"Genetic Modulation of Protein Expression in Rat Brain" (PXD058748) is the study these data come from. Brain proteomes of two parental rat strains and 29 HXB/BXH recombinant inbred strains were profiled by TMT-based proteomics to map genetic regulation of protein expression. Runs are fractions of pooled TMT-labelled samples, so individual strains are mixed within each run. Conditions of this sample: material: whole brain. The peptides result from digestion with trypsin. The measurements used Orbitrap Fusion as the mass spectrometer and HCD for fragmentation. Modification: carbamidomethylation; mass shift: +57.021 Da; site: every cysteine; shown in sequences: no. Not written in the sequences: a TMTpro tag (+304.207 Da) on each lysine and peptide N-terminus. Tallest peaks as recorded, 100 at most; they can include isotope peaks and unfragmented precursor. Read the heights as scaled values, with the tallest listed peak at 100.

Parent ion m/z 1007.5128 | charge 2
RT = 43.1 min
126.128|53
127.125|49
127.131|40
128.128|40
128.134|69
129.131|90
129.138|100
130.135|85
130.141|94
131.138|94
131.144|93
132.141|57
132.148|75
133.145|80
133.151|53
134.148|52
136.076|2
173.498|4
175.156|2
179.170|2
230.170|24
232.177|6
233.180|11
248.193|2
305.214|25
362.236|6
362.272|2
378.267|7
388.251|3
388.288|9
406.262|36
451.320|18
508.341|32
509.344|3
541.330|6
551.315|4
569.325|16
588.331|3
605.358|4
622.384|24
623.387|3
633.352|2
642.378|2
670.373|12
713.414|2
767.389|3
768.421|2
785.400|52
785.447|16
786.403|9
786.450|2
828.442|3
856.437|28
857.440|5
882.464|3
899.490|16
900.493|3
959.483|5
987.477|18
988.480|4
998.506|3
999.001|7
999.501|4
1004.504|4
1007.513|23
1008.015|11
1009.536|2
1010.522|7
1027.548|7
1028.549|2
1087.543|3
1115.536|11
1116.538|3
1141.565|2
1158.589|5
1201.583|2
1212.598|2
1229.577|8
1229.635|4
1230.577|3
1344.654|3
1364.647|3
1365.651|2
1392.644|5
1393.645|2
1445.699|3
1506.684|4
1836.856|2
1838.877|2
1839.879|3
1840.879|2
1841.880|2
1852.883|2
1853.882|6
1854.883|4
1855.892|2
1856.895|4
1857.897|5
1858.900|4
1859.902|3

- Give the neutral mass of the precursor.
  2013.011 Da, which is the difference m/z − 1.00728 multiplied by 2.

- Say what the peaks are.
  451.32: y1 +K; 508.34: y2 +G; 622.38: y3 +N; 785.45: y4 +Y; 899.49: y5 +N; 1027.55: y6 +Q; 1158.59: y7 +M; 1229.64: y8 +A; 1344.65: y9 +D; 1445.70: y10 +T; 406.26: b1 +T; 569.33: b2 +Y; 670.37: b3 +T; 785.40: b4 +D; 856.44: b5 +A; 987.48: b6 +M; 1115.54: b7 +Q; 1229.58: b8 +N; 1392.64: b9 +Y; 1506.68: b10 +N; 605.36: y3-NH3; 768.42: y4-NH3; 882.46: y5-NH3; 1010.52: y6-NH3; 1141.57: y7-NH3; 1212.60: y8-NH3; 551.32: b2-H2O; 767.39: b4-H2O; 378.27: a1; 541.33: a2; 642.38: a3; 828.44: a5; 959.48: a6; 1087.54: a7; 1201.58: a8; 1364.65: a9; 998.51: precursor-H2O 2+; 999.00: precursor-NH3 2+; 1007.51: precursor 2+; 136.08: imm. Y; 305.21: tag ion; 126.13: tag reporter; 127.13: tag reporter; 127.13: tag reporter; 128.13: tag reporter; 128.13: tag reporter; 129.13: tag reporter; 129.14: tag reporter; 130.14: tag reporter; 130.14: tag reporter; 131.14: tag reporter; 131.14: tag reporter; 132.14: tag reporter; 132.15: tag reporter; 133.15: tag reporter; 133.15: tag reporter; 134.15: tag reporter; 509.34: y2 isotope; 623.39: y3 isotope; 786.40: b4 isotope; 786.45: y4 isotope; 857.44: b5 isotope; 900.49: y5 isotope; 988.48: b6 isotope; 999.50: precursor-NH3 2+ isotope; 1008.02: precursor 2+ isotope; 1028.55: y6 isotope; 1116.54: b7 isotope; 1230.58: b8 isotope; 1365.65: a9 isotope; 1393.65: b9 isotope

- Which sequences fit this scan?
  TYTDAMQNYNGK, 0.99

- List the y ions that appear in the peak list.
  y1, y2, y3, y4, y5, y6, y7, y8, y9 and y10.

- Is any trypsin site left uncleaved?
  It has none.

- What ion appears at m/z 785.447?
  For m/z 785.447, the assignment is y4: the last 4 residues (YNGK), charge 1+.

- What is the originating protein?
  Tetraspanin (Tspan7, A0A9K3Y7X8), residues 123 to 134.